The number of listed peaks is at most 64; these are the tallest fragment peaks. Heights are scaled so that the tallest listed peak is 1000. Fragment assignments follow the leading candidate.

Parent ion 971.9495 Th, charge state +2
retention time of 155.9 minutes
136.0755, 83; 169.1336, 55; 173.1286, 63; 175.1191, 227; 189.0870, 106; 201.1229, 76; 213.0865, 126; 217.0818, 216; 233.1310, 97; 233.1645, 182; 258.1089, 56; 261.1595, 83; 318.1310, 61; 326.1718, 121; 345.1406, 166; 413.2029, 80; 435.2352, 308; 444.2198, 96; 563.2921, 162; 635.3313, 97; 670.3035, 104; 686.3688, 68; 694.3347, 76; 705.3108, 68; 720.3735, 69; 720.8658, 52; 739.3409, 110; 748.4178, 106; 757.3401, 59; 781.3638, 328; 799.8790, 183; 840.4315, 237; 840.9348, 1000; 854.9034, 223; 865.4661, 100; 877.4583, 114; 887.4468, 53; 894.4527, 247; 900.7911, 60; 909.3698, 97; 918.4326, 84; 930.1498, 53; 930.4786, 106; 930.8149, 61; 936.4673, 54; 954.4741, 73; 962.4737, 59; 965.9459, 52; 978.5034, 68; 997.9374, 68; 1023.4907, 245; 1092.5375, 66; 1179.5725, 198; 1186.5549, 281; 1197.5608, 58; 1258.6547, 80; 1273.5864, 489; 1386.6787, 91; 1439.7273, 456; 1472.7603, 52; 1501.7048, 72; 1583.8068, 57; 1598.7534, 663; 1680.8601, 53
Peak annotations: y1 +R = 175.1191, y3 +P[+15.9949]F = 435.2352, y4 +Q = 563.2921, y5 +M = 694.3347, y6 +S = 781.3638, y7 +I = 894.4527, y8 +E = 1023.4907, y9 +Y = 1186.5549, y10 +S = 1273.5864, y11 +L = 1386.6787, y12 +D = 1501.7048, y13 +P = 1598.7534, y13^2 = 799.8790, b3 +SE[+14.0157]N = 345.1406, b6 +PDL = 670.3035, b7 +S = 757.3401, b2-H2O = 213.0865, internal LS-CO = 173.1286, internal LS = 201.1229, internal E[+14.0157]N = 258.1089, internal PDL = 326.1718, internal PDLS = 413.2029, internal PDLSYE = 705.3108, immonium Y = 136.0755
Shortlist:
* SE[+14.0157]NPDLSYEISMQP[+15.9949]FR (probable)
Modifications: methylation on E2 and oxidation on P14
Matched intensity: 47%
Bonds covered: 12 of 15
Precursor neutral mass: 1941.884 Da

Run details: Sample details: organism: Synechococcus; treatment: cyanophage infection. For digestion, trypsin was used. For these measurements the instrument was Q Exactive and fragmentation was done by HCD.